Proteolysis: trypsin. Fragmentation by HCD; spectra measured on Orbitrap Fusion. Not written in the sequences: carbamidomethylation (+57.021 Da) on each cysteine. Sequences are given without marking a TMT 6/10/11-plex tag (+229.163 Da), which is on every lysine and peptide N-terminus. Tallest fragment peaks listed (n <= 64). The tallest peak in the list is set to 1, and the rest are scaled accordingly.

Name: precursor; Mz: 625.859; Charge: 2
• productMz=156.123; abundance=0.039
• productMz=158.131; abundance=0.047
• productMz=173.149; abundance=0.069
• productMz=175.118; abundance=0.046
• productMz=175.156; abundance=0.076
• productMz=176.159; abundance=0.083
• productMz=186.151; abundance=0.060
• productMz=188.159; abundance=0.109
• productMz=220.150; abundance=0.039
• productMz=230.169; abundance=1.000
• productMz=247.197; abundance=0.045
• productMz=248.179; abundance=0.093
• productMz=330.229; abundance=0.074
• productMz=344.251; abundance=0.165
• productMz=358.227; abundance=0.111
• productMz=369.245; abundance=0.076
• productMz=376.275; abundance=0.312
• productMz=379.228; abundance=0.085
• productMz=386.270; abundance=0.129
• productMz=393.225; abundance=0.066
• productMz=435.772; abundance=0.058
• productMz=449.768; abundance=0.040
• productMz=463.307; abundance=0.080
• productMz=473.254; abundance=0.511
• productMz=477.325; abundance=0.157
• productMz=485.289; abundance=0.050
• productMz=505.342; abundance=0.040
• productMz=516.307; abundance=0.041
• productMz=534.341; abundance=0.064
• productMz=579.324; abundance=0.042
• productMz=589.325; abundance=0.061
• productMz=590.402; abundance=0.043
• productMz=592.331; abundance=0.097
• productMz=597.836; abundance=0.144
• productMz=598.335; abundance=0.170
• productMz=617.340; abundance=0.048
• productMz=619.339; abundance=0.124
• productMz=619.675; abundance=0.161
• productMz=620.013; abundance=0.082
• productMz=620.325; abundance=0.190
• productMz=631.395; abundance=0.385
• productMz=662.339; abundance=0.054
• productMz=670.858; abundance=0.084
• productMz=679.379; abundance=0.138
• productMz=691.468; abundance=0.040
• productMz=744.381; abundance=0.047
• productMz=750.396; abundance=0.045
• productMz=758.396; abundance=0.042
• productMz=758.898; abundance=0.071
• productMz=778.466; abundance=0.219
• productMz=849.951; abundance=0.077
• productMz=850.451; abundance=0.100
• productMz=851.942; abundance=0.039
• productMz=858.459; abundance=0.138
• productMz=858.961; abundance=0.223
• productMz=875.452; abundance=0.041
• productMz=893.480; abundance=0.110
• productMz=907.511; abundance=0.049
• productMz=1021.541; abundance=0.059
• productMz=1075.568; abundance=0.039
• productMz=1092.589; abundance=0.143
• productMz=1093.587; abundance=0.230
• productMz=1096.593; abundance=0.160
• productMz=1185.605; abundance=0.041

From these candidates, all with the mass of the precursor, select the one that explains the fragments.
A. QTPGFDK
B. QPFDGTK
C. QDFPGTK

The answer is C.

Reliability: 99%
Annotated peaks: 376.275 (y1); 477.325 (y2); 534.341 (y3); 631.395 (y4); 778.466 (y5); 893.480 (y6); 358.227 (b1); 473.254 (b2); 620.325 (b3); 875.452 (b6); 330.229 (a1); 592.331 (a3); 617.340 (parent-NH3(2+)); 230.169 (whole tag)